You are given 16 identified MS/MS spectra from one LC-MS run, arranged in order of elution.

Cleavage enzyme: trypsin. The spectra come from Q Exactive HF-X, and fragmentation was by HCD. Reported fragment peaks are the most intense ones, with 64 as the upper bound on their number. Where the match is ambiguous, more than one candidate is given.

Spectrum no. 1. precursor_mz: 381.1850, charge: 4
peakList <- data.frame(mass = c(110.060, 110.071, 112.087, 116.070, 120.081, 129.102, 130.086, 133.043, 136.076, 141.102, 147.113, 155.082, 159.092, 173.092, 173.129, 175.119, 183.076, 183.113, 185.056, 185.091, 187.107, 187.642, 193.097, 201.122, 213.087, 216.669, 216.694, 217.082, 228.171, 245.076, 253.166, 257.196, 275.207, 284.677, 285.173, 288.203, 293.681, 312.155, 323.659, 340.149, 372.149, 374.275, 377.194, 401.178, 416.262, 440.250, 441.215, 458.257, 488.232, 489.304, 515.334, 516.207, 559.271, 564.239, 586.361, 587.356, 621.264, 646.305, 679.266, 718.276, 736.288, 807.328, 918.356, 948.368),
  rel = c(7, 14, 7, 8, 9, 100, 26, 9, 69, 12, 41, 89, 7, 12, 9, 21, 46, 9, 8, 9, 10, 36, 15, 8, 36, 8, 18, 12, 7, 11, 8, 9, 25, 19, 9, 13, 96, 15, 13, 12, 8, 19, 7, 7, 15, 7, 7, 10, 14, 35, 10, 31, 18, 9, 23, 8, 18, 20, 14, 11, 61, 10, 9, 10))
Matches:
- EAGYREDDPDVKK: 99%
Calculated mass: 1520.7107 Da
Fragment assignments: imm. R-NH3 112.087, y1-H2O 129.102, y1-NH3 130.086, imm. Y 136.076, y1 147.113, a2 173.092, b2-H2O 183.076, y3 2+ 187.642, y2-H2O 257.196, y2 275.207, y5-H2O 2+ 284.677, y5-NH3 2+ 285.173, y5 2+ 293.681, int PDV 312.155, y3 374.275, int GYR 377.194, int RED 401.178, int PDVK 440.250, y11 3+ 441.215, y4 489.304, int REDD 516.207, int YRED 564.239, y5 586.361, b8-H2O 918.356

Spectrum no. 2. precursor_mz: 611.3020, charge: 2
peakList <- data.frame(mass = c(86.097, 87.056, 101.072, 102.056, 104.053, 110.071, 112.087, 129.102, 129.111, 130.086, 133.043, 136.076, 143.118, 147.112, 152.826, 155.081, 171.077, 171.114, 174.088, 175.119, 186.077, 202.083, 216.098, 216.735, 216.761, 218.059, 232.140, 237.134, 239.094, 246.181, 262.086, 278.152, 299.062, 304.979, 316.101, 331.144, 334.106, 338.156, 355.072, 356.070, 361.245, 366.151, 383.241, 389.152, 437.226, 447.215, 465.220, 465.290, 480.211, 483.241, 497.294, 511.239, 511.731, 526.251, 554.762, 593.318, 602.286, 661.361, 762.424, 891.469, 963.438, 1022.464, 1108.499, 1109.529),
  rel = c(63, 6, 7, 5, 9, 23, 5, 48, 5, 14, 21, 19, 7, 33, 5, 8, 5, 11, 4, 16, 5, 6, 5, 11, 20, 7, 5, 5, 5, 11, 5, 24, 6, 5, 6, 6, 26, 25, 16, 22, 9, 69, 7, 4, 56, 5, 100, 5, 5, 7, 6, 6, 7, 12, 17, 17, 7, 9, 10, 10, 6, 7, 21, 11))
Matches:
- IGC(+57.02)ETYHTLK: 99%
Calculated mass: 1220.5860 Da
Fragment assignments: imm. L/I 86.097, imm. E 102.056, imm. H 110.071, y1-H2O 129.102, y1-NH3 130.086, imm. C(cam) 133.043, imm. Y 136.076, a2 143.118, y1 147.112, b2 171.114, b3 331.144, y3 361.245, y7-H2O 2+ 437.226, y8 2+ 526.251, y9 2+ 554.762, precursor-H2O 2+ 602.286, y5 661.361, y6 762.424, y7 891.469, y9 1108.499

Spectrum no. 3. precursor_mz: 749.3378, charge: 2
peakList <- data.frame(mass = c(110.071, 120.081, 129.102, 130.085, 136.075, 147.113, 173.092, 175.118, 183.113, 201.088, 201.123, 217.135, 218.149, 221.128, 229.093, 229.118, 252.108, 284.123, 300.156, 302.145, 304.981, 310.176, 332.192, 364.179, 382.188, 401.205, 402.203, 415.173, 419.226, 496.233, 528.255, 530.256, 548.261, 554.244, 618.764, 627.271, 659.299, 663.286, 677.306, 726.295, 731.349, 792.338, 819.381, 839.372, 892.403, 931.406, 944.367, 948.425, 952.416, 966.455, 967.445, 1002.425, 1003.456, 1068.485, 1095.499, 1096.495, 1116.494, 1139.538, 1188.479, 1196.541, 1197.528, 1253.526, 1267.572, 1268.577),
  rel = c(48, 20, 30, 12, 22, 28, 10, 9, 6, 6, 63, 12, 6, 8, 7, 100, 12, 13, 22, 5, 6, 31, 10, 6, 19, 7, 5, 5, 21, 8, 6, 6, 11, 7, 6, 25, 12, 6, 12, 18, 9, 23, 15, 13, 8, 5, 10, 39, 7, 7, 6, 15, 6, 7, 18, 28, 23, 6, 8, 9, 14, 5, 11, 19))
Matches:
- MLHNYIGDEDYK: 99%
Calculated mass: 1496.6606 Da
Fragment assignments: imm. H 110.071, y1-H2O 129.102, y1-NH3 130.085, imm. Y 136.075, y1 147.113, a2 217.135, y2 310.176, b3-H2O 364.179, b3 382.188, int HNY 415.173, b4 496.233, int LHNY 528.255, y4 554.244, y10-NH3 2+ 618.764, y10 2+ 627.271, b5 659.299, y6 726.295, y7 839.372, y8 1002.425, y9 1116.494, b10 1188.479, y10 1253.526

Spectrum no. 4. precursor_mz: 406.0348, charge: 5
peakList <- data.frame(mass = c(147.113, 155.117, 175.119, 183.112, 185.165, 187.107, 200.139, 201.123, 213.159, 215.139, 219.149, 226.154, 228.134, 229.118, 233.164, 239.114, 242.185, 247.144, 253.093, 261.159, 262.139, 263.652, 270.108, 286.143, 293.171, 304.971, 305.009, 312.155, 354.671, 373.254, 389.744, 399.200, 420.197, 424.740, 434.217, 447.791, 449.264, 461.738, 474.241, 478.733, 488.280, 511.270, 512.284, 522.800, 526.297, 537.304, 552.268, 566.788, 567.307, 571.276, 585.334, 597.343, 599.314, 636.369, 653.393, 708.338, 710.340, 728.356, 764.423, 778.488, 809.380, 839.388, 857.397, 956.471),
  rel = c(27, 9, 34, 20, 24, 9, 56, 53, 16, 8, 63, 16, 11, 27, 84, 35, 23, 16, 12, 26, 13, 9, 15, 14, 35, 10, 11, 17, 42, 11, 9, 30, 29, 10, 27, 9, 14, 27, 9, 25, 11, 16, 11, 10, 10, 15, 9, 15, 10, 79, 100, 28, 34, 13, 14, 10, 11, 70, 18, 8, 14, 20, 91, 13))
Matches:
- IKPKPVDVQVITHHMQR: 99%
Calculated mass: 2025.1306 Da
Fragment assignments: y1 175.119, b2 242.185, y4 2+ 286.143, int PVD 312.155, y5 2+ 354.671, b7 2+ 389.744, y3 434.217, y7 2+ 461.738, y8 2+ 511.270, int PKPVD 537.304, y9-NH3 2+ 566.788, y4 571.276, int PKPVDV 636.369, y5 708.338, b7 778.488, y6 809.380

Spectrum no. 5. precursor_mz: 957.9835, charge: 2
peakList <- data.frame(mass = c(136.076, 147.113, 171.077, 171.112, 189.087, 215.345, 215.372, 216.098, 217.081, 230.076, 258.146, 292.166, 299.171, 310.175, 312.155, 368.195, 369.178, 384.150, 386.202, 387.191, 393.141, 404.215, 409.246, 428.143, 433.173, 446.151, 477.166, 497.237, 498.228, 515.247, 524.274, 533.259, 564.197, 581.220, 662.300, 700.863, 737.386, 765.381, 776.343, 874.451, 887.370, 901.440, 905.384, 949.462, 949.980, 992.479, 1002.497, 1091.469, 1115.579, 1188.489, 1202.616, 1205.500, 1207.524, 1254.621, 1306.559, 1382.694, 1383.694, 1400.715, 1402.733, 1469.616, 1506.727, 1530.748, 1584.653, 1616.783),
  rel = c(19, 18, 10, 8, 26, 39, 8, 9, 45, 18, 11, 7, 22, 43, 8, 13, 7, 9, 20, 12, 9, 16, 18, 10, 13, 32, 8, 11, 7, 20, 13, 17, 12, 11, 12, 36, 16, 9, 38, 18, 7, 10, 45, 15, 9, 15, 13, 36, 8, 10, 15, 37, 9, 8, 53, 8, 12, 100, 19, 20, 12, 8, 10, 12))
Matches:
- LGQSEPTSLQHNVDVYK: 99%
Calculated mass: 1913.9483 Da
Fragment assignments: imm. Y 136.076, y1 147.113, int TS-H2O 171.077, b2 171.112, int TS 189.087, int QS 216.098, int SE 217.081, y2-H2O 292.166, b3 299.171, y2 310.175, b4-H2O 368.195, b4-NH3 369.178, b4 386.202, y3 409.246, b5-H2O 497.237, b5 515.247, y4 524.274, y12 2+ 700.863, y6 737.386, y13 2+ 765.381, y7 874.451, y16 2+ 901.440, precursor-NH3 2+ 949.462, y8 1002.497, y9 1115.579, y10 1202.616, y12-H2O 1382.694, y12-NH3 1383.694, y12 1400.715, b14 1506.727, y14 1616.783

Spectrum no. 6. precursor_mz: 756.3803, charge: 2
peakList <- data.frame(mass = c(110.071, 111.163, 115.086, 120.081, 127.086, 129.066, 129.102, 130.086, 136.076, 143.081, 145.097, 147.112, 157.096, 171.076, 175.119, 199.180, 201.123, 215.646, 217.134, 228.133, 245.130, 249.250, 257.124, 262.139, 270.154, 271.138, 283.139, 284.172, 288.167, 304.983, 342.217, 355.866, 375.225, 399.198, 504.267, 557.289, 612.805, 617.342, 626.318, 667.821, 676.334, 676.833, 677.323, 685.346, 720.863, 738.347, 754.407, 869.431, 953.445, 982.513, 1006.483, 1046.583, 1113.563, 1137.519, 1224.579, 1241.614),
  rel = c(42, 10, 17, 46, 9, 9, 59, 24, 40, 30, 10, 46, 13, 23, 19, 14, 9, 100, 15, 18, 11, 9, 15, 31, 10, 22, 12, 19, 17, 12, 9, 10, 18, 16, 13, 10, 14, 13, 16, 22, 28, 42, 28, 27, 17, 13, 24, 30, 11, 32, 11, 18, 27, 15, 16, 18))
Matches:
- AAQQMLDHLELDK: 99%
Calculated mass: 1510.7450 Da
Fragment assignments: imm. H 110.071, a2 115.086, y1-H2O 129.102, y1-NH3 130.086, b2 143.081, y1 147.112, int ML-CO 217.134, int ML 245.130, int QQ 257.124, y2 262.139, b3 271.138, y3 375.225, b4 399.198, y4 504.267, y9 2+ 557.289, y10-NH3 2+ 612.805, y5 617.342, y11-H2O 2+ 676.334, y11-NH3 2+ 676.833, y11 2+ 685.346, y12 2+ 720.863, y6 754.407, y7 869.431, y8 982.513, y9 1113.563, b10 1137.519, y10-NH3 1224.579, y10 1241.614

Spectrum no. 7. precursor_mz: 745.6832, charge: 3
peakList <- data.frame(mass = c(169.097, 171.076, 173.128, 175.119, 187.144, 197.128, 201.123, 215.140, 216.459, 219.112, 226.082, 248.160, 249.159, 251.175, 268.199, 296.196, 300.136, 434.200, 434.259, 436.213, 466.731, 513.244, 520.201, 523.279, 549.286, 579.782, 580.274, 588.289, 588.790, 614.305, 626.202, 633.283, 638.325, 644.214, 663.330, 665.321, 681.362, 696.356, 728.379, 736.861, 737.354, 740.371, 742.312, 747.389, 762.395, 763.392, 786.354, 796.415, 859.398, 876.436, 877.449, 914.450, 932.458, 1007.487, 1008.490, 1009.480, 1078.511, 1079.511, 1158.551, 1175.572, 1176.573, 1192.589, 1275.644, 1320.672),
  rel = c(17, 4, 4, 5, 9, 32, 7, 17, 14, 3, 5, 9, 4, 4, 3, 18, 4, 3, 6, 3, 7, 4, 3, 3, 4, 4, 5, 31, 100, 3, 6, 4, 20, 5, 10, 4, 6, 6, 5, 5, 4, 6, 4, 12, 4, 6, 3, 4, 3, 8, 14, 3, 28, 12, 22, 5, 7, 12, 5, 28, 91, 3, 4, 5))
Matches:
- (-17.03)-QNSDDTLSAQFIPHEEGVHK: 90%
Calculated mass: 2234.0240 Da
Fragment assignments: b2 226.082, y8 2+ 466.731, y9 2+ 523.279, y10-NH3 2+ 588.289, b6-H2O 626.202, b6 644.214, y12 2+ 696.356, y14 2+ 796.415, y8-H2O 914.450, y8 932.458, y10-NH3 1175.572, y11 1320.672

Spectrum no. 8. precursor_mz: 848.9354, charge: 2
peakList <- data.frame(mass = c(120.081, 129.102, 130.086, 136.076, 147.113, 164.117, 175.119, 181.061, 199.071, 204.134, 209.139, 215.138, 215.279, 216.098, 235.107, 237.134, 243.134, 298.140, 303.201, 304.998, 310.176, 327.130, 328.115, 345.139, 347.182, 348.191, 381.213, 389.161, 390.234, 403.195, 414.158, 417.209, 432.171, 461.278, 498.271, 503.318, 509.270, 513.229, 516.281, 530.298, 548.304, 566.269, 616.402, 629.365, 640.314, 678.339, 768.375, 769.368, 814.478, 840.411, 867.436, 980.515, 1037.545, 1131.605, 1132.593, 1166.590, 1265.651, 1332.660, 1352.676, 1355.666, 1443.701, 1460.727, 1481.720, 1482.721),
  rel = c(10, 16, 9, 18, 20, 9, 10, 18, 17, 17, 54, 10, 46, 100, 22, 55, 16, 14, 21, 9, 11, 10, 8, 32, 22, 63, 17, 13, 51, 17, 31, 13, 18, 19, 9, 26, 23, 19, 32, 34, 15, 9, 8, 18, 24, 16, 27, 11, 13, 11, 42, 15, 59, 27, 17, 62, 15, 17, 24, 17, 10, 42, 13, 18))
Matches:
- HVQNSPFSVMVQAPR: 90%
Calculated mass: 1695.8515 Da
Fragment assignments: imm. F 120.081, y1 175.119, a2 209.139, b2 237.134, b3-H2O 347.182, y9-NH3 2+ 509.270, b5 566.269, precursor-NH3 2+ 840.411, y10 1131.605, y12 1332.660, y13-NH3 1443.701, y13 1460.727

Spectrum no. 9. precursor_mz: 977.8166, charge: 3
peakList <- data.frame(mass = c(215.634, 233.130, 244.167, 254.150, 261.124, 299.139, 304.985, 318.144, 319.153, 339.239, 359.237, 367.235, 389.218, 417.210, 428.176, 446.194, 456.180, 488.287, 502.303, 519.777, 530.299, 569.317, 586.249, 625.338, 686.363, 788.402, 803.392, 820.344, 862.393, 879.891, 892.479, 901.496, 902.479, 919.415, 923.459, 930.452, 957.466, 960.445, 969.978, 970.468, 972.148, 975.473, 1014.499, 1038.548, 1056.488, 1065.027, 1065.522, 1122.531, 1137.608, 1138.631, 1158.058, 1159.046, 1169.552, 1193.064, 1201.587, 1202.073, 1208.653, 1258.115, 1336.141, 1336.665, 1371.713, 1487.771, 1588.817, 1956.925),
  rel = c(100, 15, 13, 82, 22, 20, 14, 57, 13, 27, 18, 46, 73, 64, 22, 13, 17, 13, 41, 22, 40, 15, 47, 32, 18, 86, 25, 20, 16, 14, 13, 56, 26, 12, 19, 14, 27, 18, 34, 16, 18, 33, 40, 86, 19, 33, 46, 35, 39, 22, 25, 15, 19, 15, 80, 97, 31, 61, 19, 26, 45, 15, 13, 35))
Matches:
- YPGVISADTAPGGGTTDYAVHIYHEALR: 99%
Calculated mass: 2930.4199 Da
Fragment assignments: a2 233.130, int PGV 254.150, b2 261.124, b3 318.144, y3 359.237, int PGVI 367.235, a4 389.218, b4 417.210, y4 488.287, a5 502.303, y8 2+ 519.777, b5 530.299, y9 2+ 569.317, y5 625.338, y11 2+ 686.363, y6 788.402, b8 803.392, y7 901.496, y27 3+ 923.459, y17 2+ 930.452, b10-H2O 957.466, y18-H2O 2+ 969.978, y18-NH3 2+ 970.468, precursor-NH3 3+ 972.148, b10 975.473, y19 2+ 1014.499, y8 1038.548, y20 2+ 1065.027, y20 2+ isotope 1065.522, y21 2+ 1122.531, y9 1137.608, y22 2+ 1158.058, y23-NH3 2+ 1193.064, y23 2+ 1201.587, y10 1208.653, y24 2+ 1258.115, y26 2+ 1336.141, y11 1371.713, y18 1956.925

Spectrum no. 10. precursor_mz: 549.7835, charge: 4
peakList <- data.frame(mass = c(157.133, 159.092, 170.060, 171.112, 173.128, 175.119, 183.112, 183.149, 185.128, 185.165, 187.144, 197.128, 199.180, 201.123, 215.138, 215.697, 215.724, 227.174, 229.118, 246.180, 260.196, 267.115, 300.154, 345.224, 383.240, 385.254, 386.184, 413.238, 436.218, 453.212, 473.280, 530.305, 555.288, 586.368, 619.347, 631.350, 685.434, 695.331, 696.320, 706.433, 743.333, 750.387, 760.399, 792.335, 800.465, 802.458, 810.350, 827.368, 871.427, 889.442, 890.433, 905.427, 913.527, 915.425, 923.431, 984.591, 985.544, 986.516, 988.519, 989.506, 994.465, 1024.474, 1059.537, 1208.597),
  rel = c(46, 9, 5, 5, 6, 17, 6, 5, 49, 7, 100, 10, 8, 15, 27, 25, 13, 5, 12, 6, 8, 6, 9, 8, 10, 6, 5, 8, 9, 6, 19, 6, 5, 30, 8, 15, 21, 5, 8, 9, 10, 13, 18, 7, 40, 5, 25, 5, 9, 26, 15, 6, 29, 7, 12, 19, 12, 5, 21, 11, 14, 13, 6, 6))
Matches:
- TIEVSHWGNIAVEETFHVK: 99%
Calculated mass: 2195.1011 Da
Fragment assignments: imm. W 159.092, a2 187.144, b2-H2O 197.128, b2 215.138, y2 246.180, int AVE 300.154, y3 383.240, int TFH 386.184, int IAVE 413.238, y7-H2O 2+ 436.218, y4 530.305, y5 631.350, y6 760.399, y7-H2O 871.427, y7 889.442, y8 988.519, b9 1024.474, y9 1059.537, b11 1208.597

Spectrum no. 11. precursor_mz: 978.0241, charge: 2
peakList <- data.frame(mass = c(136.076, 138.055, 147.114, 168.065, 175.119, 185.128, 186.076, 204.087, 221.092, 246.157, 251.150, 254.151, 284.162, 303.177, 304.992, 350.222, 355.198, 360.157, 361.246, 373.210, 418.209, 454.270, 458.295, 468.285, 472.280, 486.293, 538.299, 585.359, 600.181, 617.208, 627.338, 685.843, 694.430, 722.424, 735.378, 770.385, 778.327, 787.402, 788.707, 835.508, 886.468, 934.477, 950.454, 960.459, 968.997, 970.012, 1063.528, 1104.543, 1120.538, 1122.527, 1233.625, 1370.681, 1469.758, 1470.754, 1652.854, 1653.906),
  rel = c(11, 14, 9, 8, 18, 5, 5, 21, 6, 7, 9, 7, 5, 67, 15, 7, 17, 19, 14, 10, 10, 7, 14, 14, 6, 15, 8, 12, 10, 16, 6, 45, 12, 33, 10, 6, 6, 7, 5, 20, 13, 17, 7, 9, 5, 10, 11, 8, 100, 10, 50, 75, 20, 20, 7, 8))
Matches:
- LASTLVHLGEFQAAVDGAR: 99%
Calculated mass: 1954.0272 Da
Fragment assignments: y1 175.119, b2 185.128, y2 246.157, int HL 251.150, b3-H2O 254.151, y3 303.177, int LVH 350.222, b4-H2O 355.198, b4 373.210, y4 418.209, a5 458.295, b5-H2O 468.285, b5 486.293, b6 585.359, y13 2+ 685.843, a7 694.430, b7 722.424, y14 2+ 735.378, y8-NH3 770.385, y8 787.402, b8 835.508, y9 934.477, y10 1063.528, y11 1120.538, y12 1233.625, y13 1370.681, y14 1469.758, y14 isotope 1470.754, b16 1652.854

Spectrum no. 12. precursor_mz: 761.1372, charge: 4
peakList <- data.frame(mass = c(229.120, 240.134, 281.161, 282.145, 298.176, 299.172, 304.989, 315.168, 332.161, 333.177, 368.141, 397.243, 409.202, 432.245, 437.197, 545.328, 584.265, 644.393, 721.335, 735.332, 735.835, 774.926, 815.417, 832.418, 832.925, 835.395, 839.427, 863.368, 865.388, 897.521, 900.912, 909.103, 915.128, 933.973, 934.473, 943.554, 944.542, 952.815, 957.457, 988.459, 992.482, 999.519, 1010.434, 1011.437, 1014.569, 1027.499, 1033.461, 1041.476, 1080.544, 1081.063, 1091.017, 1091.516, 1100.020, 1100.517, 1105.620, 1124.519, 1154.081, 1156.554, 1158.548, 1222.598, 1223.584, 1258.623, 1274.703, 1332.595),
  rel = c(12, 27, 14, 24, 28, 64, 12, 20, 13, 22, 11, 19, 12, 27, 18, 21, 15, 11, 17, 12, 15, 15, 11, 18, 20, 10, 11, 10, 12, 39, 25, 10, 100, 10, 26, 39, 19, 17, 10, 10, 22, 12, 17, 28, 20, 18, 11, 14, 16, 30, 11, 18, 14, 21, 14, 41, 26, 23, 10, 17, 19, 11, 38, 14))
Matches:
- NALPMAHFYLQQTDHPYAPTTVIVEGK: 90%
Calculated mass: 3040.5117 Da
Fragment assignments: int VE 229.120, b3-H2O 281.161, b3-NH3 282.145, b3 299.172, y3-H2O 315.168, int PYA 332.161, y3 333.177, y4 432.245, int PMAH 437.197, y5 545.328, int PMAHF 584.265, y6 644.393, y21 3+ 815.417, b8-NH3 865.388, y24 3+ 915.128, y17-NH3 2+ 933.973, y9 943.554, y25 3+ 952.815, y10 1014.569, b9-H2O 1027.499, b18-NH3 2+ 1041.476, y19 2+ 1080.544, y20 2+ 1154.081, y21 2+ 1222.598, y12 1274.703

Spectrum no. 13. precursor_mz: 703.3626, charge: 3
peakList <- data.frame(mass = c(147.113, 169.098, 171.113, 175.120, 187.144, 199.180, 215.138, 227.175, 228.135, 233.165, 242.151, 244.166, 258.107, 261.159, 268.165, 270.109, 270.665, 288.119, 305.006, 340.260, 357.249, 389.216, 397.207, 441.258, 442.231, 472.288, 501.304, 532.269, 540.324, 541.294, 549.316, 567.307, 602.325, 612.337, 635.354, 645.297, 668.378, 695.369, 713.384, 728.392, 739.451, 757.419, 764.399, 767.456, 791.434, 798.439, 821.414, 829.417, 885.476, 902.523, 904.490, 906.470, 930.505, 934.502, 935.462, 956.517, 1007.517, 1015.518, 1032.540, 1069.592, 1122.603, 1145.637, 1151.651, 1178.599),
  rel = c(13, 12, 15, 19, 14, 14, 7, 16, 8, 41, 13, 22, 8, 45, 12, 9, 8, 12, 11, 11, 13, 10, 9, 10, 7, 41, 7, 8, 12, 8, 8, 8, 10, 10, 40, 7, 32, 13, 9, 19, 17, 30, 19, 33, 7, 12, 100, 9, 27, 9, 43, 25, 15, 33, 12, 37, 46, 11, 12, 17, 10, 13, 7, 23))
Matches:
- VAEQLATLC(+57.02)STLGEYPSIR: 99%
Calculated mass: 2107.0620 Da
Fragment assignments: b2 171.113, y1 175.120, y4-NH3 2+ 228.135, int AEQL 442.231, y4 472.288, b5 541.294, b6 612.337, y5 635.354, b7-H2O 695.369, b7 713.384, y6 764.399, y7 821.414, y8 934.502
Probable second peptide in the scan: RGNIVQVYPAVEYDFIPK (3+, m/z 703.38): y1 147.113, y2 244.166, y3 357.249, b4 441.258, b5 540.324, b7 767.456

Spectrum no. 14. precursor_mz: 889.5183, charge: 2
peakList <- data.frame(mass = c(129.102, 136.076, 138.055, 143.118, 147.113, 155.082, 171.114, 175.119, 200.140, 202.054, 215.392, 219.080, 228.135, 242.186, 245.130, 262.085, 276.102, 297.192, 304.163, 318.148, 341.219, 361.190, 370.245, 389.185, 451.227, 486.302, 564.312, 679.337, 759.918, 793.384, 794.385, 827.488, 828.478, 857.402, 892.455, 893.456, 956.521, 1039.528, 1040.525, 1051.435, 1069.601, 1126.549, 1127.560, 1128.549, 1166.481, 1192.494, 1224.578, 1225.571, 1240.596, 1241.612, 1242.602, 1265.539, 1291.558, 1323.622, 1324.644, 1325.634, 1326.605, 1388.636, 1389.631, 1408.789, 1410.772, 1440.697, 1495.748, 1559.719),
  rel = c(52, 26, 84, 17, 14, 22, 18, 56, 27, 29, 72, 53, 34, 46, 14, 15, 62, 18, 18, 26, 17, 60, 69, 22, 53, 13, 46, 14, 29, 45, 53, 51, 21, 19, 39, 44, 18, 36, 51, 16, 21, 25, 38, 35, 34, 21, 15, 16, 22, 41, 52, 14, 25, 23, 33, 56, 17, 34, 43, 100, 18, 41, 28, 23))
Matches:
- LKQPELLEPLMPTIR: 99%
Calculated mass: 1777.0172 Da
Fragment assignments: y1 175.119, b2 242.186, b3 370.245, y4 486.302, y13-H2O 2+ 759.918, y7 827.488, y8 956.521, y9 1069.601, y12 1408.789

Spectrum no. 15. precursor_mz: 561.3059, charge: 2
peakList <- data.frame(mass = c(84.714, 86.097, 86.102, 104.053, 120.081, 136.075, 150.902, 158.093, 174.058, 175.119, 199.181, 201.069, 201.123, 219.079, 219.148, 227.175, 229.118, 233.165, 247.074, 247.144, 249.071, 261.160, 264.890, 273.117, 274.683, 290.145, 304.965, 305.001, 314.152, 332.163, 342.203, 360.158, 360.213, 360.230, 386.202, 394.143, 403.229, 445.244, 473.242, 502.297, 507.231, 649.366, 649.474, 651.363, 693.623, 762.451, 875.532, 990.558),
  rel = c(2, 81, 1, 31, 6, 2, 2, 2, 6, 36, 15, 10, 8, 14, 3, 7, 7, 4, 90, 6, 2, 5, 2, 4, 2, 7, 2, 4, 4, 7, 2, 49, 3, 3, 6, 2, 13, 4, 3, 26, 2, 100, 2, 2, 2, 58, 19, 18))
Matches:
- MDIIFVLDR: 99%
Calculated mass: 1120.5951 Da
Fragment assignments: imm. L/I 86.097, imm. M 104.053, imm. F 120.081, y1-NH3 158.093, y1 175.119, int II-CO 199.181, int DI-CO 201.123, a2 219.079, int FV-CO 219.148, int II 227.175, int DI 229.118, int IF-CO 233.165, b2 247.074, int FV 247.144, int IF 261.160, y2-NH3 273.117, y2 290.145, a3 332.163, int DII 342.203, b3 360.158, int IFV 360.230, y3-NH3 386.202, y3 403.229, a4 445.244, b4 473.242, y4 502.297, y5 649.366, y6 762.451, y7 875.532, y8 990.558

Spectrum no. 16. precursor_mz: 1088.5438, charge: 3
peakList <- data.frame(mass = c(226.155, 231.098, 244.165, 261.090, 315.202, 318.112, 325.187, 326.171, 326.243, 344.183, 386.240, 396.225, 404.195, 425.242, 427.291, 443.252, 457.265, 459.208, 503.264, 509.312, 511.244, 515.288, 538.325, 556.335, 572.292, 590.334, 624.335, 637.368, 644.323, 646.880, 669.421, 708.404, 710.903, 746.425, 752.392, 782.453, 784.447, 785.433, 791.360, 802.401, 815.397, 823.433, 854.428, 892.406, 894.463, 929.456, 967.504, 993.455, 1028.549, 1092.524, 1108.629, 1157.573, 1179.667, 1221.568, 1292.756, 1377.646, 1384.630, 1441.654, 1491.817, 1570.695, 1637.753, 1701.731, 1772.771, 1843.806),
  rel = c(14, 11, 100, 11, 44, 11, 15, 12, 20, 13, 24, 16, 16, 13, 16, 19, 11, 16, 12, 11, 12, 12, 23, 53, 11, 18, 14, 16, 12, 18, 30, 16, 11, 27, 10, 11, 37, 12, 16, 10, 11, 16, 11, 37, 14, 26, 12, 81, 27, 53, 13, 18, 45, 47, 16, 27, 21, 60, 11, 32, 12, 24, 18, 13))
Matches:
- VLITEIDPINALQAAMEGYEVTTM(+15.99)EEAAPK: 99%
Calculated mass: 3262.5989 Da
Fragment assignments: y2-H2O 226.155, int TE 231.098, y2 244.165, int ME 261.090, y3 315.202, int MEG 318.112, int PIN 325.187, int IDP 326.171, b3 326.243, int ITE 344.183, y4 386.240, int PINA 396.225, b4 427.291, int LITE 457.265, int TEID 459.208, int PINAL 509.312, y5 515.288, b5-H2O 538.325, b5 556.335, int PINALQ 637.368, y6 644.323, b6 669.421, b7 784.447, y7 791.360, y8 892.406, y9-CH4SO 929.456, y9 993.455, y10 1092.524, b10 1108.629, y11-CH4SO 1157.573, b11 1179.667, y11 1221.568, b12 1292.756, y13-CH4SO 1377.646, y12 1384.630, y13 1441.654, y14 1570.695, y15 1701.731, y16 1772.771, y17 1843.806